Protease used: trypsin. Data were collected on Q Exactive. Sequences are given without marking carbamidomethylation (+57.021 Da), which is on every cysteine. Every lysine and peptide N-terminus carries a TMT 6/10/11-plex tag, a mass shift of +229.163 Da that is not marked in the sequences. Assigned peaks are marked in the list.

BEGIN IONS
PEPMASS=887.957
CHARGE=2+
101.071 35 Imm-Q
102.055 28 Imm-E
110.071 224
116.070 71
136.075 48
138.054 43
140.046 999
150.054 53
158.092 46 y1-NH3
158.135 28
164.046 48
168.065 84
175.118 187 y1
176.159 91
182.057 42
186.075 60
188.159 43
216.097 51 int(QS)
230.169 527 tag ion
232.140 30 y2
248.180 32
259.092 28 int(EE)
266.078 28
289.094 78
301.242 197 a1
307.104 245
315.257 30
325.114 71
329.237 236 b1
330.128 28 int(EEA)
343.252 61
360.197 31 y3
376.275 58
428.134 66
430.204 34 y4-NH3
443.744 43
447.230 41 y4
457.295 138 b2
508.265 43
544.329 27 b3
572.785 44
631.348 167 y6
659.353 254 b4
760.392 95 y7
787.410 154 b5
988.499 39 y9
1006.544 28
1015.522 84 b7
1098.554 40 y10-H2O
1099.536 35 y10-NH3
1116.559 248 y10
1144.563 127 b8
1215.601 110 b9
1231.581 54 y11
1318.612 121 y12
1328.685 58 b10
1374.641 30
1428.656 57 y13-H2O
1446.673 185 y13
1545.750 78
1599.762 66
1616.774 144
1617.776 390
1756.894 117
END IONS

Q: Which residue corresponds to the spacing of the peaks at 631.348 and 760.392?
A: The match is glutamate (E): gap 129.044, residue mass 129.043.

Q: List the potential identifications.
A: VQSDQVEEALSQGR
ID confidence: 99%

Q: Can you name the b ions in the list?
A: b1, b2, b3, b4, b5, b7, b8, b9 and b10.